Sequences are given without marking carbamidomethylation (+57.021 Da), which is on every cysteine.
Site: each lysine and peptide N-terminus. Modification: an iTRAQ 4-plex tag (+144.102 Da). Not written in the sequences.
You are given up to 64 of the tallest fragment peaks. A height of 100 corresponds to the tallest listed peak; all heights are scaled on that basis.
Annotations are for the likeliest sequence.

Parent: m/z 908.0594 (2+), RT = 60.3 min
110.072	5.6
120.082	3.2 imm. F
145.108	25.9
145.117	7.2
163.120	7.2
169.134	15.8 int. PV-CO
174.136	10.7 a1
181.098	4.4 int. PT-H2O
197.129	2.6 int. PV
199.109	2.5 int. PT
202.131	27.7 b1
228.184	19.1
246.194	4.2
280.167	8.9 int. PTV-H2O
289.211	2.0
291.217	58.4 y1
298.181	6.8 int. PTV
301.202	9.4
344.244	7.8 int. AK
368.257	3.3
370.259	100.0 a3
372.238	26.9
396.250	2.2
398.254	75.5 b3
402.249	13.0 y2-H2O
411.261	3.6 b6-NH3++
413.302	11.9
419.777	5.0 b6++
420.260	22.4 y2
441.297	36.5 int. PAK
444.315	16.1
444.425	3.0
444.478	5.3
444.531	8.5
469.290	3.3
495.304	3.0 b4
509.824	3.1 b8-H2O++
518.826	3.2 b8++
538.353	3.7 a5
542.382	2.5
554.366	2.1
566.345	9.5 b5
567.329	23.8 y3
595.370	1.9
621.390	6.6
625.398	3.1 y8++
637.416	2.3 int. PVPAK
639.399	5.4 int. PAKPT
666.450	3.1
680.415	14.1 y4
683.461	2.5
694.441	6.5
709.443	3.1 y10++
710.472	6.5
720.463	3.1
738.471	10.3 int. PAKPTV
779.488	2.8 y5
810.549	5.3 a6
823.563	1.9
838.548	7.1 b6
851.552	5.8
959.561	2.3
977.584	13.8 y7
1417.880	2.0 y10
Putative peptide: GPVPAKPTVLFEK
Chance of being right: 0.99
Modifications: only the fixed ones
Calculated monoisotopic mass: 1814.1031 Da
Error: +0.6 ppm
Matched intensity: 72%
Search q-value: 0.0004
From protein: Microtubule-associated protein 1S (MAP1S, Q66K74)
Position in protein: 375-387
Species: Homo sapiens
Observed mass: 1814.104 Da

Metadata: Taxonomy: Homo sapiens. The sample: strain: HCT116; material: cells; health: colorectal cancer; itraq mix: metastatic clone (116, 117) vs non-metastatic parent clone (114, 115). Proteins were digested with trypsin. The spectra were recorded on LTQ Orbitrap Velos.